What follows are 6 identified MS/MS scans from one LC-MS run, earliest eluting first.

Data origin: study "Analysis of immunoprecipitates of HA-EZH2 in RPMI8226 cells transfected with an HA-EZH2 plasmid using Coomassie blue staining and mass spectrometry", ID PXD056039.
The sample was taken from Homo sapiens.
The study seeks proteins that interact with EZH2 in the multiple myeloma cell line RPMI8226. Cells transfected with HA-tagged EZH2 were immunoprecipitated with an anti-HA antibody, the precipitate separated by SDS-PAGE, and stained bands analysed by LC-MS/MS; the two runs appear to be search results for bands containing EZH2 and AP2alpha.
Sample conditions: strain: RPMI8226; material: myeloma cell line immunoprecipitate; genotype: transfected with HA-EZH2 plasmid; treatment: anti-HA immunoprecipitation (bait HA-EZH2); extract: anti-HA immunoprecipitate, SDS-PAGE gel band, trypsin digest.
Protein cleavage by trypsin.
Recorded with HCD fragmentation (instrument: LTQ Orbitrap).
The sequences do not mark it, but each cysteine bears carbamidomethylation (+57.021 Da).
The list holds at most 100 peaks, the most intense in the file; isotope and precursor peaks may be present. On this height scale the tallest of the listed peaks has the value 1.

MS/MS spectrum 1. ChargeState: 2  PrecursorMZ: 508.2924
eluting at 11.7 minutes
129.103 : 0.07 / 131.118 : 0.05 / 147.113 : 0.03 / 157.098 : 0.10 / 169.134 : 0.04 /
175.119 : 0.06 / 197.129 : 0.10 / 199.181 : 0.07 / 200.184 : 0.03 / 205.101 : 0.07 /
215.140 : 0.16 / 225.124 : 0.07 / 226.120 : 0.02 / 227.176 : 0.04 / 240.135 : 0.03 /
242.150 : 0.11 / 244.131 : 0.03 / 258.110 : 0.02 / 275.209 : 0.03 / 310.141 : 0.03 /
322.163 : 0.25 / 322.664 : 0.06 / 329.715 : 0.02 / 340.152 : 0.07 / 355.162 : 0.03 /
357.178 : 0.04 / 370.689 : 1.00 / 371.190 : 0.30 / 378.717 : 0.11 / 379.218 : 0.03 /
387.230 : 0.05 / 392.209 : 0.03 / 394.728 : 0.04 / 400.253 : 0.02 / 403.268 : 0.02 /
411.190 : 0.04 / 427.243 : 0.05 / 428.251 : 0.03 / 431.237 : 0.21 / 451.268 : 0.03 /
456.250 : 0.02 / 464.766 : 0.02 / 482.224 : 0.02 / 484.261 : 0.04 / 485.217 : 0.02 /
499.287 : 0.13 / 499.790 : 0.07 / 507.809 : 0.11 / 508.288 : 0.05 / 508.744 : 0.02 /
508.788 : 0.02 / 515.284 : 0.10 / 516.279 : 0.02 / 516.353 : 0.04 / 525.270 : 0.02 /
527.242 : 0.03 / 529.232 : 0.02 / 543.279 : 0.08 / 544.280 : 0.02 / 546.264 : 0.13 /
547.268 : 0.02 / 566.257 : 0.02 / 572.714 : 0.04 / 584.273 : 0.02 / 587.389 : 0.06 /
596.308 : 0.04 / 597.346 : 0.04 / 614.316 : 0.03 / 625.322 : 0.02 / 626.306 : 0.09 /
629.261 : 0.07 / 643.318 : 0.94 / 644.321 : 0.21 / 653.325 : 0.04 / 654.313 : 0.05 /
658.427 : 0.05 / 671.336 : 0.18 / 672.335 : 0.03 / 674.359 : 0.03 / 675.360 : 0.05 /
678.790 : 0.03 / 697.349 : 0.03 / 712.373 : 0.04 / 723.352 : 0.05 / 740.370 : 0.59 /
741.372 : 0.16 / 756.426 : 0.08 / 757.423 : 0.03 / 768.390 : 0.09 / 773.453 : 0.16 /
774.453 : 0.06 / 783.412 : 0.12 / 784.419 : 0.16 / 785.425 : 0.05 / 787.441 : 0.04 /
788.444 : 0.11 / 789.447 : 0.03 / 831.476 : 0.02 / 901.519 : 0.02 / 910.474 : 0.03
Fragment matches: a2+ (215.14) | y7+ (773.45) | precursor-H2O++ (499.29) | y7-NH3++ (378.72) | y7-NH3+ (756.43) | b2-H2O+ (225.12) | y1-H2O+ (129.10) | b3-H2O+ (340.15) | precursor-H2O++ M+1 (499.79) | y7+ M+1 (774.45) | y5+ (587.39) | y6+ (658.43) | y7++ (387.23) | b4-H2O+ (411.19) | y4+ (516.35) | y7-NH3+ M+1 (757.42) | y7-NH3++ M+1 (379.22) | y2+ (275.21) | y1+ (147.11) | y3+ (403.27) | y6++ (329.72) | b5-H2O+ (482.22)
Call: EIDAALQKK (near certain, 99%)
Monoisotopic mass: 1014.5710 Da
Matched intensity: 17%
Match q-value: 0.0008
Organism: Homo sapiens
Observed mass: 1014.570 Da

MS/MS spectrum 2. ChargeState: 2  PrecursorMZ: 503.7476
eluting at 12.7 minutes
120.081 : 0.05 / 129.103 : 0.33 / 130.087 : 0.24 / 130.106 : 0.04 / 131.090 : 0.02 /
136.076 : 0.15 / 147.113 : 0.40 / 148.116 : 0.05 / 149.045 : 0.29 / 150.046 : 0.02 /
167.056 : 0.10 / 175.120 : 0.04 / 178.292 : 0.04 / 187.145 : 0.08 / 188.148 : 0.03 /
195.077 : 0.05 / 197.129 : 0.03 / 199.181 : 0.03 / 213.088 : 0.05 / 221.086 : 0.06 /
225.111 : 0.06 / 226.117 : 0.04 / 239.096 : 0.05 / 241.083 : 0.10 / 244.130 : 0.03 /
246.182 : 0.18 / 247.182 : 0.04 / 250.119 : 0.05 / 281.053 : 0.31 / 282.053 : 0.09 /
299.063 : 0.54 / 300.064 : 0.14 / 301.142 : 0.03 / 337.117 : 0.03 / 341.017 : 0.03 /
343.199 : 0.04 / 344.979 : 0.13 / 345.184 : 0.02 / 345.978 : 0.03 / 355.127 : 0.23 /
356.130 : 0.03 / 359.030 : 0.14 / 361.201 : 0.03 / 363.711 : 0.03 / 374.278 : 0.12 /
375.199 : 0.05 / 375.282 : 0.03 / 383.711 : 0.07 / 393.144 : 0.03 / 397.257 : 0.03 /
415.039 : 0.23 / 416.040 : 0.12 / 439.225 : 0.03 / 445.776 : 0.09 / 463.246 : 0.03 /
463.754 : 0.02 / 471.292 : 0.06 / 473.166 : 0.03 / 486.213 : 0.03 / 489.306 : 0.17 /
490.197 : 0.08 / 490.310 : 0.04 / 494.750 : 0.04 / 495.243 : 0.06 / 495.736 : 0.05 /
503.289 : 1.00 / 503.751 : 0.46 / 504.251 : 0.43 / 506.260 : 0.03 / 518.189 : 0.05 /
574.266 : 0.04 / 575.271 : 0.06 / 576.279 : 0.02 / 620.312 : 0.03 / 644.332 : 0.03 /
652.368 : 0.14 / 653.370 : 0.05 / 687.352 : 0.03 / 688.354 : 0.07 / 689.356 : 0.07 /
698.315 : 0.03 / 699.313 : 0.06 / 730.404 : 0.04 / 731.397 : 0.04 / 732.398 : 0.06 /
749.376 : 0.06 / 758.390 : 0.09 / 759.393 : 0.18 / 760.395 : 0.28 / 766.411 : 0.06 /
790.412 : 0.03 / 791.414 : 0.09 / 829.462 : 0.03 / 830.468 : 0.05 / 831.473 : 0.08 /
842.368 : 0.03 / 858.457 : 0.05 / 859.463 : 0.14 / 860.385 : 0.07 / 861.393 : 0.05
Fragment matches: precursor++ (503.75) | precursor++ M+1 (504.25) | y1+ (147.11) | y1-H2O+ (129.10) | y1-NH3+ (130.09) | b3+ (355.13) | y2+ (246.18) | y4+ (489.31) | Y immonium (136.08) | y5+ (652.37) | y3+ (374.28) | b2+ (241.08) | a4+ (490.20) | y6++ (383.71) | b7+ (860.39) | y4-H2O+ (471.29) | y6+ (766.41) | a2+ (213.09) | b7+ M+1 (861.39) | y5+ M+1 (653.37) | y1+ M+1 (148.12) | y6-NH3++ (375.20) | b4+ (518.19) | y1-H2O+ M+1 (130.11) | int(DKV) (343.20) | y4+ M+1 (490.31) | int(YDKV) (506.26) | b3+ M+1 (356.13) | b7-H2O+ (842.37) | y7-H2O++ (439.23) | int(NYD) (393.14) | b3-H2O+ (337.12) | y3+ M+1 (375.28) | y1-NH3+ M+1 (131.09)
Call: [Gln->pyro-Glu]-QENYDKVK (near certain, 99%)
Monoisotopic mass: 1005.4767 Da
Matched intensity: 40%
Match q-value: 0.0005
Organism: Homo sapiens
Observed mass: 1005.481 Da

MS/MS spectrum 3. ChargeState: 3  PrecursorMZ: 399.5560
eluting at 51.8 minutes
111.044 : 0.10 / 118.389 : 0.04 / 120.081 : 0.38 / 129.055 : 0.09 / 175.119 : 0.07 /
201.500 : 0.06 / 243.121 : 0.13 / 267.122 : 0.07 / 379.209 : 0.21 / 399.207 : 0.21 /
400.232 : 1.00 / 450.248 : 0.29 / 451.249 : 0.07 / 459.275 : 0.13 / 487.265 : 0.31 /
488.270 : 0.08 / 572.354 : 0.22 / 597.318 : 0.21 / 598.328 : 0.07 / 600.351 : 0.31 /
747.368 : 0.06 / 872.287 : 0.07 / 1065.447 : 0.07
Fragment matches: F immonium (120.08) | b6+ (600.35) | b5+ (487.27) | y4+ (450.25) | a6+ (572.35) | y3+ (379.21) | y5+ (597.32) | b5+ M+1 (488.27) | y1+ (175.12) | y4+ M+1 (451.25)
Call: RTASALFAGFR (near certain, 99%)
Monoisotopic mass: 1195.6462 Da
Matched intensity: 50%
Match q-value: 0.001
Organism: Homo sapiens
Observed mass: 1195.646 Da

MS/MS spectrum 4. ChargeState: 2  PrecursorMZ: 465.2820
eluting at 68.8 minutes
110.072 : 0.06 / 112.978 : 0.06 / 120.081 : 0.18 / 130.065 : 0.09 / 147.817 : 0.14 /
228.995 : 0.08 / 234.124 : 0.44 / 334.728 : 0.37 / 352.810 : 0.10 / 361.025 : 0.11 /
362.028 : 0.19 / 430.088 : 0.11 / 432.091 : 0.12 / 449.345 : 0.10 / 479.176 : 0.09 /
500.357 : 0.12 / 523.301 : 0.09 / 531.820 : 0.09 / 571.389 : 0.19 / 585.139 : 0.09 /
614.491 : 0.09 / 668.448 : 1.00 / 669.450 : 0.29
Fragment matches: y6+ (668.45) | a2+ (234.12) | y6++ (334.73) | y6+ M+1 (669.45) | y5+ (571.39) | F immonium (120.08) | y4+ (500.36)
Call: NFPALLVR (very likely, 90%)
Monoisotopic mass: 928.5494 Da
Matched intensity: 62%
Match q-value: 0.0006
Organism: Homo sapiens
Observed mass: 928.549 Da

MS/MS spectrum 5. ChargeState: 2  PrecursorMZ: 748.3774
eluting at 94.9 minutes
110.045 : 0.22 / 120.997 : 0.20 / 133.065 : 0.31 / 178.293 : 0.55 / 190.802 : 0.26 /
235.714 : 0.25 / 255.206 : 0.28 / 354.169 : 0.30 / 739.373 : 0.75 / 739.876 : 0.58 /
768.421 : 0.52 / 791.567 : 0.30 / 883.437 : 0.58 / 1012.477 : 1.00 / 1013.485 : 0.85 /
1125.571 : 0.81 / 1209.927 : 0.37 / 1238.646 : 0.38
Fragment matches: y8+ (1012.48) | y8+ M+1 (1013.49) | y9+ (1125.57) | precursor-H2O++ (739.37) | y7+ (883.44) | precursor-H2O++ M+1 (739.88) | y6+ (768.42) | y10+ (1238.65) | b3-NH3+ (354.17)
Call: QEIIEDLSYMVR (very likely, 90%)
Monoisotopic mass: 1494.7388 Da
Matched intensity: 68%
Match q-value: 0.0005
Organism: Homo sapiens
Observed mass: 1494.740 Da

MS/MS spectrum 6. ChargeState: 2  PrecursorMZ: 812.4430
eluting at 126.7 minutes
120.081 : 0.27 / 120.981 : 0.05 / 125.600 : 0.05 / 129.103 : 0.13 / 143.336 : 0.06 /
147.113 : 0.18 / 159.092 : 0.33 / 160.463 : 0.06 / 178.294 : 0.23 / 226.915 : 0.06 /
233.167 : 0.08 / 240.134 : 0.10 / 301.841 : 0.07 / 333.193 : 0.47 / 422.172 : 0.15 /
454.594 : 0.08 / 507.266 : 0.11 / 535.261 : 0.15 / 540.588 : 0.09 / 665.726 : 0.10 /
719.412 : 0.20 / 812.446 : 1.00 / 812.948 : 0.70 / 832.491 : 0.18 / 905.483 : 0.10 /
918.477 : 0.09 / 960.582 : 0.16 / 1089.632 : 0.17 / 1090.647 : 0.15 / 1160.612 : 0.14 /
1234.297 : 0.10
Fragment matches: precursor++ (812.45) | precursor++ M+1 (812.95) | y2+ (333.19) | W immonium (159.09) | F immonium (120.08) | y6+ (719.41) | y7+ (832.49) | y1+ (147.11) | y9+ (1089.63) | y8+ (960.58) | b3+ (422.17) | b4+ (535.26) | b10-H2O+ (1160.61) | y1-H2O+ (129.10) | a4+ (507.27) | b7+ (905.48)
Call: [Gln->pyro-Glu]-QYFIEKLTATIWK (near certain, 99%)
Monoisotopic mass: 1622.8708 Da
Matched intensity: 76%
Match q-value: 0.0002
Organism: Homo sapiens
Observed mass: 1622.871 Da